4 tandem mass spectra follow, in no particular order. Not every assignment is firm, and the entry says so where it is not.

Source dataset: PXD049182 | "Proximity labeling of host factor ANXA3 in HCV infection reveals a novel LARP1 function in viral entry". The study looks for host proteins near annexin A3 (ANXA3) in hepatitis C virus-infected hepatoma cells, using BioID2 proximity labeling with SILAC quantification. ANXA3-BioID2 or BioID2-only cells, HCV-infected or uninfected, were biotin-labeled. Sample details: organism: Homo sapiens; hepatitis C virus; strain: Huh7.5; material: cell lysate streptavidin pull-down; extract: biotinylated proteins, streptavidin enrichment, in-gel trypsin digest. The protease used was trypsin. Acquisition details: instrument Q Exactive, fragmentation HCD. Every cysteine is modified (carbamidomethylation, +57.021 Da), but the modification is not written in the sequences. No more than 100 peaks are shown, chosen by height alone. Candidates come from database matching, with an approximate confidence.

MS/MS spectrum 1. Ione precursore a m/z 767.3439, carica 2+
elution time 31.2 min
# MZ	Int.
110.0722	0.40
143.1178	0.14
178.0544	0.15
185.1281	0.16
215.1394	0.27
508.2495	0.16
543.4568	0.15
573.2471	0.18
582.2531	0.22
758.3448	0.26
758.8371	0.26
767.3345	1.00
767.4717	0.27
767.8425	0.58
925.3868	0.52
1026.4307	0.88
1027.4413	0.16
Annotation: Imm-H 110.0722, y1 185.1281, a2 215.1394, b5 508.2495, y9-H2O^2 573.2471, y9^2 582.2531, prec-H2O^2 758.3448, prec-NH3^2 758.8371, y7 925.3868, y8 1026.4307, y8 13C 1027.4413
Interpretation: ELAGHTGYLSCCR(+10) (80%)

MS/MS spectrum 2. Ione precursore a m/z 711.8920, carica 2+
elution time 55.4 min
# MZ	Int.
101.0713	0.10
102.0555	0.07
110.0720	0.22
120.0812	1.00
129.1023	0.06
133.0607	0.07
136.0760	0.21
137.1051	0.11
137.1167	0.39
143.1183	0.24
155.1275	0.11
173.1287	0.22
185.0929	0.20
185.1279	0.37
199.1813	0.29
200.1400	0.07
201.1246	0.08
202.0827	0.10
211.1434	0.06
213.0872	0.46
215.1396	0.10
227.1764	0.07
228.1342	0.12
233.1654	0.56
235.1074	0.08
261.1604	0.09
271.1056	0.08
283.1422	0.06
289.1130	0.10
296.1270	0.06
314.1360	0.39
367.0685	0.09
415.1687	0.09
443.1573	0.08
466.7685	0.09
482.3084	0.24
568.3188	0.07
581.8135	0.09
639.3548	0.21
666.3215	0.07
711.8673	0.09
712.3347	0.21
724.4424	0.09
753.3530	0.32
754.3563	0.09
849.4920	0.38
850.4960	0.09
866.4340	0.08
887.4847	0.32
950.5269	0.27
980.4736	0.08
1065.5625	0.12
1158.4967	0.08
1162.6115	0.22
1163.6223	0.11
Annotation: Imm-F 120.0812, y1-H2O 137.1167, y1 155.1275, a2 233.1654, b2 261.1604, int. PDT 314.1360, y9-H2O^2 466.7685, y5 568.3188, y11^2 581.8135, y6 639.3548, y8 849.4920, y8 13C 850.4960, y9 950.5269, y10 1065.5625, y11 1162.6115, y11 13C 1163.6223
Interpretation: LFPDTPLALDANK(+8) (99%)

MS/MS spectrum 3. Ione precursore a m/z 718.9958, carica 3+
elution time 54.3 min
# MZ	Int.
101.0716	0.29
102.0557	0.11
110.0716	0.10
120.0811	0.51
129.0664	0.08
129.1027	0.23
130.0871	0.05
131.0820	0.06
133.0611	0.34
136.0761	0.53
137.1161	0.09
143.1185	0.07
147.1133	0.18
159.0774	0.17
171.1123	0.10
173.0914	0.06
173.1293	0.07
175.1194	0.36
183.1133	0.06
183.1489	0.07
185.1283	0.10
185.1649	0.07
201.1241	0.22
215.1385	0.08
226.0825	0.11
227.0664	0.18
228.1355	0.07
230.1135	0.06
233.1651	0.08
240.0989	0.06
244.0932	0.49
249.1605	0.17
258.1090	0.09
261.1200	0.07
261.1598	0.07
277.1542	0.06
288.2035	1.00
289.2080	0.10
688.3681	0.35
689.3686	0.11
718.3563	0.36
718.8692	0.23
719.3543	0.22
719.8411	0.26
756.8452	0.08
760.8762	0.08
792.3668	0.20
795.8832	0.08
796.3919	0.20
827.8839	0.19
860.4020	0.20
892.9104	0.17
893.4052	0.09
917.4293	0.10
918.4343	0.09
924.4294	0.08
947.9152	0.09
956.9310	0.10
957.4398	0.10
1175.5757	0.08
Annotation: Imm-Q 101.0716, Imm-E 102.0557, y1 175.1194, b2-H2O 226.0825, b2-NH3 227.0664, b2 244.0932, y2 288.2035, y2 13C 289.2080, y6 688.3681, y6 13C 689.3686, y13^2 756.8452, y14^2 792.3668, y15^2 827.8839, y8 917.4293, y8 13C 918.4343, y17-NH3^2 947.9152
Interpretation: DQQEAALVDM(ox)VNDGVEDLR with a sodium ion in place of a proton (+21.982 Da) (unlocalised) (40%)

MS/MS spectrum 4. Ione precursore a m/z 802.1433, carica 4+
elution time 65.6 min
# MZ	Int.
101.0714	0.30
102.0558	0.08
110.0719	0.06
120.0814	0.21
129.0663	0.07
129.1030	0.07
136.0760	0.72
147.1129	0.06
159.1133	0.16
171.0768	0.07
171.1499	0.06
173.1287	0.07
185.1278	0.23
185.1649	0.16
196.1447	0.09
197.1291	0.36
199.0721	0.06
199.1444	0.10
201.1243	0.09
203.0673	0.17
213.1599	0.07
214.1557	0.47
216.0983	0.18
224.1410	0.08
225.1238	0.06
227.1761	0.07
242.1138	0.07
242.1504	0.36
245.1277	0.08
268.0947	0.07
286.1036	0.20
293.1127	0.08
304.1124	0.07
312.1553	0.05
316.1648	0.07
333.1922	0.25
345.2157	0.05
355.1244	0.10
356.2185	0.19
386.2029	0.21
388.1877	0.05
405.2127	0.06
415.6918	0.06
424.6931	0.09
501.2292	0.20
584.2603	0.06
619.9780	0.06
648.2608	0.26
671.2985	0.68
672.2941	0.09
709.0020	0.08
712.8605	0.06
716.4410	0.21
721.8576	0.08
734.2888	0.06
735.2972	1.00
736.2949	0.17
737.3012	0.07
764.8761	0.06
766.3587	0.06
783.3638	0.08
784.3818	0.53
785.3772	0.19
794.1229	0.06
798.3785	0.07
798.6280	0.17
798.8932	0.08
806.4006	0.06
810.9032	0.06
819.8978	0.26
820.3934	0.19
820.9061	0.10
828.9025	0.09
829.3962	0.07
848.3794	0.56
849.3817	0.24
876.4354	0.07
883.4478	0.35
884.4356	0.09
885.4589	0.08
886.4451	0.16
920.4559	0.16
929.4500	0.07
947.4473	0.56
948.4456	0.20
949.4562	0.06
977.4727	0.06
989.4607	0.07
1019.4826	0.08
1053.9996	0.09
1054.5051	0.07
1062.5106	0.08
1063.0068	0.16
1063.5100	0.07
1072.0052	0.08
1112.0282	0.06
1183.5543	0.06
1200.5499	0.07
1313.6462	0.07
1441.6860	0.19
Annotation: a1 101.0714, Imm-E 102.0558, Imm-Y 136.0760, int. VV-CO 171.1499, int. IS-CO 173.1287, y1 185.1278, int. VL-CO 185.1649, int. VV 199.1444, int. IS 201.1243, int. SD 203.0673, int. VL 213.1599, a2 214.1557, int. QS 216.0983, b2-H2O 224.1410, b2-NH3 225.1238, y4-H2O^2 242.1138, b2 242.1504, int. SDT-H2O 286.1036, int. YE 293.1127, int. SDT 304.1124, y3 386.2029, b3-NH3 388.1877, b3 405.2127, y7-H2O^2 415.6918, y7^2 424.6931, y4 501.2292, y5 648.2608, y6-CH4SO 671.2985, b11-NH3^2 712.8605, y6 735.2972, y6 13C 736.2949, y6 13C2 737.3012, b12^2 764.8761, y14-H2O^2 766.3587, y7-CH4SO 784.3818, b13-H2O^2 819.8978, b13-H2O^2 13C 820.3934, b13^2 828.9025, y7 848.3794, y7 13C 849.3817, b14-H2O^2 876.4354, y8-CH4SO 883.4478, b14^2 885.4589, b15-NH3^2 920.4559, y8-H2O 929.4500, y8 947.4473, y8 13C 948.4456, y8 13C2 949.4562, b16-H2O^2 977.4727, b18-NH3^2 1072.0052, b9-NH3 1183.5543, b10 1313.6462
Interpretation: QLYEEEIR(+10)ELQSQISDTSVVLSM(ox)DNSR(+10) (99%)